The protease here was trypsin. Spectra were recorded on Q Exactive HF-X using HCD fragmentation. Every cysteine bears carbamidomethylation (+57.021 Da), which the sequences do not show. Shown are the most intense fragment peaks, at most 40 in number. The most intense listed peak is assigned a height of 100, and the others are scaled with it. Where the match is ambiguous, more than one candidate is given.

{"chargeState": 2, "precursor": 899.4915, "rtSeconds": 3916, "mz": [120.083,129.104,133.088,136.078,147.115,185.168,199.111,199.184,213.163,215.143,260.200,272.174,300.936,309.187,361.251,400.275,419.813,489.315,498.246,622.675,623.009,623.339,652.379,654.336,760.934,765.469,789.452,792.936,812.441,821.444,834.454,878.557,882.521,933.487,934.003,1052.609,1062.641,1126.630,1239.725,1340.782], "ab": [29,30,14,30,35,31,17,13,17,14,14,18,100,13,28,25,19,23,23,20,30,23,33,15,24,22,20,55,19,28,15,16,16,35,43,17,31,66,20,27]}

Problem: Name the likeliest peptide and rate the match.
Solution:
* GVGPM(ox)TITM(ox)LLYQTIK [0.99]

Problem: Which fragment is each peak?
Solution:
- y1, 147.115
- y2, 260.200
- y3, 361.251
- y4, 489.315
- y5, 652.379
- y6, 765.469
- y7, 878.557
- y9, 1126.630
- y10, 1239.725
- y11, 1340.782
- y13(2+), 792.936
- y14(2+), 821.444
- y9-CH4SO, 1062.641
- y13-CH4SO(2+), 760.934
- y14-CH4SO(2+), 789.452
- y14-H2O(2+), 812.441
- b7-H2O, 654.336
- a2, 129.104
- immonium Y, 136.078